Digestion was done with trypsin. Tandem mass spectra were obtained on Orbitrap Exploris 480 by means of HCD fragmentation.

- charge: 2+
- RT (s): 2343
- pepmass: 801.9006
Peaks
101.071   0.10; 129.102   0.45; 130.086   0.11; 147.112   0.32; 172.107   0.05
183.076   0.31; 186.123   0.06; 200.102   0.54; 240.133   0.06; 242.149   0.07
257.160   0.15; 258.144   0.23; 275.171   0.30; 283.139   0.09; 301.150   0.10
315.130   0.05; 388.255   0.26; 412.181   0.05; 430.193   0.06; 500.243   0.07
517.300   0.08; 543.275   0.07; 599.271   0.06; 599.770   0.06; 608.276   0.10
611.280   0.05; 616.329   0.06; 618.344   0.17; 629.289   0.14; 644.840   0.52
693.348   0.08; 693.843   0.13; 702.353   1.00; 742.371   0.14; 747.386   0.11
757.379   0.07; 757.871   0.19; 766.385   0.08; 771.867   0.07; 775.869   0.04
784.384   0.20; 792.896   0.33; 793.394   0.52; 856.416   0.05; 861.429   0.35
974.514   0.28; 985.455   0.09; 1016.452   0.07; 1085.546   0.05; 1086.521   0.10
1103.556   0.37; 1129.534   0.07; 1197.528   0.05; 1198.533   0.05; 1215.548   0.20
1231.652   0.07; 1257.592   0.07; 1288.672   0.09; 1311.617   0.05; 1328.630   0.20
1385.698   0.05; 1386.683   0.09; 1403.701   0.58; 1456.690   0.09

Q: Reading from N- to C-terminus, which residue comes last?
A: Lysine, i.e. K.

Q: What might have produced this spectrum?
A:
* AQN[+0.9840]GKEINETELQK (99%)

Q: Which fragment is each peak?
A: 101.071 = Q immonium; 129.102 = y1-H2O; 130.086 = y1-NH3; 147.112 = y1; 172.107 = a2; 183.076 = b2-NH3; 186.123 = int. GK; 200.102 = b2; 242.149 = int. LQ; 257.160 = y2-H2O; 258.144 = y2-NH3; 275.171 = y2; 301.150 = int. N[+0.9840]GK; 315.130 = b3; 388.255 = y3; 430.193 = int. N[+0.9840]GKE; 500.243 = b5; 517.300 = y4; 543.275 = y9-H2O++; 599.271 = b11-H2O++; 599.770 = b11-NH3++; 608.276 = b11++; 611.280 = b6-H2O; 616.329 = y10++; 618.344 = y5; 629.289 = b6; 644.840 = y11++; 693.348 = y12-H2O++; 693.843 = y12-NH3++; 702.353 = y12++; 742.371 = b7; 747.386 = y6; 757.379 = y13-H2O++; 757.871 = y13-NH3++; 766.385 = y13++; 792.896 = prec-H2O++; 793.394 = prec-NH3++; 856.416 = b8; 861.429 = y7; 974.514 = y8; 985.455 = b9; 1085.546 = y9-H2O; 1103.556 = y9; 1197.528 = b11-H2O; 1198.533 = b11-H2O M+1; 1215.548 = b11; 1231.652 = y10; 1288.672 = y11; 1328.630 = b12; 1385.698 = y12-H2O; 1386.683 = y12-NH3; 1403.701 = y12; 1456.690 = b13

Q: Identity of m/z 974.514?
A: What appears at m/z 974.514 is y8, namely the last 8 residues (INETELQK), charge 1+.

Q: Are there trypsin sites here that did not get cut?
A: Total missed: 1 (after K5).

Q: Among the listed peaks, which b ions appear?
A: b2, b3, b5, b6, b7, b8, b9, b11, b12 and b13.

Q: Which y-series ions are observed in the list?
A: y1, y2, y3, y4, y5, y6, y7, y8, y9, y10, y11, y12 and y13.